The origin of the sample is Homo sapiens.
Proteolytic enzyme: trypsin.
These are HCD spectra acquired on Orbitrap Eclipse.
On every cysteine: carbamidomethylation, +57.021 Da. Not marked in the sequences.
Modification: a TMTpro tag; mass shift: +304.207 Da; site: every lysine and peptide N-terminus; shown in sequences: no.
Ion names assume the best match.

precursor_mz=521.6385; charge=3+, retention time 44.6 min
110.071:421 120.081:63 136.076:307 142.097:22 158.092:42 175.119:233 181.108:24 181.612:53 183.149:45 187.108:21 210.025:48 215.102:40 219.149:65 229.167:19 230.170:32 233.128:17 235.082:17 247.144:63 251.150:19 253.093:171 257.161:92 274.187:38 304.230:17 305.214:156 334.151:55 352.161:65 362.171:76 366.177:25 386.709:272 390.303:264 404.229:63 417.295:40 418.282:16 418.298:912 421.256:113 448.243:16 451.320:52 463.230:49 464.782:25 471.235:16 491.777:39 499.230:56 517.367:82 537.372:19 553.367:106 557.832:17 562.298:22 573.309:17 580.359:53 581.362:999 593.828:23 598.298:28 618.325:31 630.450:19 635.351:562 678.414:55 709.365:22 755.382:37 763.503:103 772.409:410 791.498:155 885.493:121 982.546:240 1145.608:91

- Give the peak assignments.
  - y1 +R, 175.119
- y2 +V, 274.187
- y3 +F, 421.256
- y5 +DV, 635.351
- y6 +H, 772.409
- y6 2+, 386.709
- y7 +L, 885.493
- y8 +P, 982.546
- y8 2+, 491.777
- y9 +Y, 1145.608
- y9 2+, 573.309
- b1 +I, 418.298
- b2 +Y, 581.362
- b3 +P, 678.414
- b4 +L, 791.498
- b5 2+ +H, 464.782
- y1-NH3, 158.092
- y2-NH3, 257.161
- y3-NH3, 404.229
- y5-NH3, 618.325
- y6-NH3, 755.382
- a1, 390.303
- a2, 553.367
- a4, 763.503
- internal DV-CO, 187.108
- internal DV, 215.102
- internal VF-CO, 219.149
- internal VF, 247.144
- internal LH, 251.150
- internal HD, 253.093
- internal HDV, 352.161
- internal DVF, 362.171
- internal LHD, 366.177
- internal PLHD, 463.230
- internal HDVF, 499.230
- internal PLHDV, 562.298
- internal PLHDVF, 709.365
- Imm-H, 110.071
- Imm-F, 120.081
- Imm-Y, 136.076
- whole tag, 305.214

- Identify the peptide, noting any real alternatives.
  #1 IYPLHDVFVR [secure, 99%]

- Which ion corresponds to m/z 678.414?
  The ion b3 accounts for m/z 678.414: the first 3 residues (IYP), charge 1+.